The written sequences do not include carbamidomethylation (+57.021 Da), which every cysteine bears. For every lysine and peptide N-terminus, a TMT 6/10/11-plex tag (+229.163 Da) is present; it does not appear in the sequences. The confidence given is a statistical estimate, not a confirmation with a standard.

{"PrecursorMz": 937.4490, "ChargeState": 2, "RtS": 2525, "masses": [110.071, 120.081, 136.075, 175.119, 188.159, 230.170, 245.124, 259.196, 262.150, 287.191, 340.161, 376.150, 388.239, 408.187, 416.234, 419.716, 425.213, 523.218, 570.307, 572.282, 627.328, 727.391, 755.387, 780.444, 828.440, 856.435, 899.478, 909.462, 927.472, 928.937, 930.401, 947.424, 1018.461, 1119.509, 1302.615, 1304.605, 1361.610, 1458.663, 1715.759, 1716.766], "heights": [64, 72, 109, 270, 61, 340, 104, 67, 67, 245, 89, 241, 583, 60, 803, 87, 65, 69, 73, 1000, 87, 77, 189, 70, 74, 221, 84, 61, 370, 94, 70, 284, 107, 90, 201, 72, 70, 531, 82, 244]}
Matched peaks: 120.081 F immonium, 136.075 Y immonium, 175.119 y_1, 230.170 whole tag, 245.124 y_2-NH3, 259.196 a_1, 262.150 y_2, 287.191 b_1, 340.161 int PGGQ, 376.150 int PYD, 388.239 a_2, 408.187 y_3-NH3, 416.234 b_2, 425.213 y_3, 523.218 int PYDF, 570.307 b_4, 572.282 y_4, 627.328 b_5, 727.391 a_6, 755.387 b_6, 828.440 a_7, 856.435 b_7, 899.478 a_8, 909.462 b_8-H2O, 927.472 b_8, 928.937 precursor-NH3++, 930.401 y_7-NH3, 947.424 y_7, 1018.461 y_8, 1119.509 y_9, 1302.615 b_11, 1361.610 y_12, 1458.663 y_13
Match: GEPGGQTAPYDFYSR
Certainty: near certain, 99%
Modifications: only the fixed ones
Theoretical neutral mass: 1872.8845 Da
Precursor mass error: -0.6 ppm
Matched intensity: 91%
Bond coverage: 12 of 14
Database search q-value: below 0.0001
Species: Mus musculus
Precursor neutral mass: 1872.883 Da
Order taken from the database: P9-D11

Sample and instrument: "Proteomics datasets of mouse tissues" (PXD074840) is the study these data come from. The sample material stems from Mus musculus. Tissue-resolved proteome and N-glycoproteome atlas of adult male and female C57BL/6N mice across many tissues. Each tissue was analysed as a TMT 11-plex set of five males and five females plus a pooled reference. Sample details: strain: C57BL/6N; sex: male and female mixed in TMT set. Proteins were subjected to digestion with trypsin. Fragment spectra were generated by HCD and measured on Orbitrap Exploris 240.